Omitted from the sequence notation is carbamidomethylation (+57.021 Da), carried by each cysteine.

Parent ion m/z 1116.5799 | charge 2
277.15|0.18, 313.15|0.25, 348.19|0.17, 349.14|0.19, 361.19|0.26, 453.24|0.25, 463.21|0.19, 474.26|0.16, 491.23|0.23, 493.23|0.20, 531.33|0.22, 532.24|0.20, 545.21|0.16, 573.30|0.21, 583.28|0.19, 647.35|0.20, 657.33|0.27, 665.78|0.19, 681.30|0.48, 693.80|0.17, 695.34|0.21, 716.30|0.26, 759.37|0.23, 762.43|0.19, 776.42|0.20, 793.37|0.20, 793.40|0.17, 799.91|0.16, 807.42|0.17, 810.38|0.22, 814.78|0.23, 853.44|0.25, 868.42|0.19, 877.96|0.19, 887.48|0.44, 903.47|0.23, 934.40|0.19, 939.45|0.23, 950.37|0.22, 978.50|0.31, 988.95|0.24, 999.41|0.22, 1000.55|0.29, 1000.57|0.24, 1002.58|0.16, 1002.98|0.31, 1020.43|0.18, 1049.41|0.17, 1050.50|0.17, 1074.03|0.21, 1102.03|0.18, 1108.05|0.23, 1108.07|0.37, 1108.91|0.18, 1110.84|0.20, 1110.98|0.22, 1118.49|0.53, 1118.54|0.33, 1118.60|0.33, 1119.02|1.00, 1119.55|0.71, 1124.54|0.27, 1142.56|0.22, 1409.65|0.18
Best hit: YLMASDPNLQVLGAAYIQHK 60%
Measured neutral mass: 2231.145 Da
Annotated peaks: 681.30 [b6], 887.48 [y8], 1108.07 [prec-17^2+], 978.50 [y18^2+], 1000.57 [y9], 277.15 [b2]

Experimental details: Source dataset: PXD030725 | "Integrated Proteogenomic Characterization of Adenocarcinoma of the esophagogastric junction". The material is from Homo sapiens. Sample conditions: material: esophagogastric junction tissue. Peptides were generated by digestion with trypsin. Data were collected on autoflex.